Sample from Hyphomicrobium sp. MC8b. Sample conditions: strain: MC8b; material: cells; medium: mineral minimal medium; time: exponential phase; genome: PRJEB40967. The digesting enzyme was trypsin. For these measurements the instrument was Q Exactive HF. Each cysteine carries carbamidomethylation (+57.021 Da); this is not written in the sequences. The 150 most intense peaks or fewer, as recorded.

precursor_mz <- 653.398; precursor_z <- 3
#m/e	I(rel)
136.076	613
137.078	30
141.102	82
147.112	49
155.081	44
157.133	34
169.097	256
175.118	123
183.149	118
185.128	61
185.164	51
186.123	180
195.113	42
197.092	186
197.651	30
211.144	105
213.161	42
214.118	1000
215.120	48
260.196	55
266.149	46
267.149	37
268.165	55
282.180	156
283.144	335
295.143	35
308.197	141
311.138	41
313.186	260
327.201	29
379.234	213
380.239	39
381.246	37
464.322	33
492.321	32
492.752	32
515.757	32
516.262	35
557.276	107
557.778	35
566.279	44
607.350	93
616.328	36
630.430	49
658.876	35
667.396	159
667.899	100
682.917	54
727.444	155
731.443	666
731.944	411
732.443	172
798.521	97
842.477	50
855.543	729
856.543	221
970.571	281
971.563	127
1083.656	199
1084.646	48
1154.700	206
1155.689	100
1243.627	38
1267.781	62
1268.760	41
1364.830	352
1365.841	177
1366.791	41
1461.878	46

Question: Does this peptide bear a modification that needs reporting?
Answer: The answer is no.

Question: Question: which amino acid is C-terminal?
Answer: Lysine, K.

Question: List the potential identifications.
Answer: VNVIAPPLAIDGPALTIRK (0.99)

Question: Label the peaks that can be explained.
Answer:
214.12 → b2
855.54 → y8
731.44 → y14^2
731.94 → y14^2 isotope
1364.83 → y13
970.57 → y9
313.19 → b3
169.10 → internal-AP
856.54 → y8 isotope
379.23 → internal-IAPP
1154.70 → y11
1083.66 → y10
197.09 → b2-17
186.12 → a2
1365.84 → y13 isotope
732.44 → y14^2 2nd isotope
282.18 → internal-IAP
308.20 → internal-PPL
183.15 → internal-PL-28
211.14 → internal-PL
798.52 → y7
607.35 → internal-PPLAID
141.10 → internal-AP-28
1267.78 → y12
185.13 → internal-IA
682.92 → y13^2
185.16 → internal-VI-28
147.11 → y1
630.43 → y5
215.12 → b2 isotope
1461.88 → y14
266.15 → internal-APP
155.08 → internal-GP
195.11 → internal-PP
213.16 → internal-VI
380.24 → internal-IAPP isotope
157.13 → internal-IA-28
492.32 → internal-PPLAI
327.20 → internal-NVI

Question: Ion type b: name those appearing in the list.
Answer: b2 and b3.

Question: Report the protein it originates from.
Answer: Pilus assembly protein CpaF (SAMN04488557_0455, A0A1I7MVH1, Hyphomicrobium facile), residues 206 to 224.

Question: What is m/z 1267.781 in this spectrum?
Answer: The peak at m/z 1267.781 is y12: the last 12 residues (LAIDGPALTIRK), charge 1+.